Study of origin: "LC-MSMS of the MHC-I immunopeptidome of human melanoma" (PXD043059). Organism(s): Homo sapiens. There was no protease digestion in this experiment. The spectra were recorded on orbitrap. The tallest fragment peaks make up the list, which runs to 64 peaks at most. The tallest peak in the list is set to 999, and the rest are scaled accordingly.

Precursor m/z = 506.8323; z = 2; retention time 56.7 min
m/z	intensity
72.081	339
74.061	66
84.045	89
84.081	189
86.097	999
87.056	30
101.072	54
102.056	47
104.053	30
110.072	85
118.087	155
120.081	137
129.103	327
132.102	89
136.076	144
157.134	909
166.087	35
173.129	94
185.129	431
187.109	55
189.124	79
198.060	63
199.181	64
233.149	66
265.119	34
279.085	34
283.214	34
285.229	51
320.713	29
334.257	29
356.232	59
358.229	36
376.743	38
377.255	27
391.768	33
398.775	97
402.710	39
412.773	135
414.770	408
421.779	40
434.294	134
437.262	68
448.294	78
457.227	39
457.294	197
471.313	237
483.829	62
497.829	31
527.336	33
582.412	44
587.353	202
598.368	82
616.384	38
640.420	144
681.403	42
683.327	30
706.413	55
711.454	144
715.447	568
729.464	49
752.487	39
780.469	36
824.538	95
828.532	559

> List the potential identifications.
ALLKRLEAV
Confidence: fairly high, 90%
Alternatives: ALLKRELAV (very low, 5%)
These differ by one swap of neighbours.

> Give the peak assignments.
[(118.087, "y1 +V"), (189.124, "y2 +A"), (587.353, "y5 +RLE"), (715.447, "y6 +K"), (358.229, "y6++"), (828.532, "y7 +L"), (414.770, "y7++"), (471.313, "y8++ +L"), (185.129, "b2 +AL"), (582.412, "b5 +LKR"), (824.538, "b7 +LE"), (412.773, "b7++"), (448.294, "b8++ +A"), (157.134, "a2"), (497.829, "parent-H2O++"), (72.081, "imm. V"), (84.045, "imm. E-H2O"), (84.081, "imm. K-NH3"), (86.097, "imm. L/I"), (102.056, "imm. E")]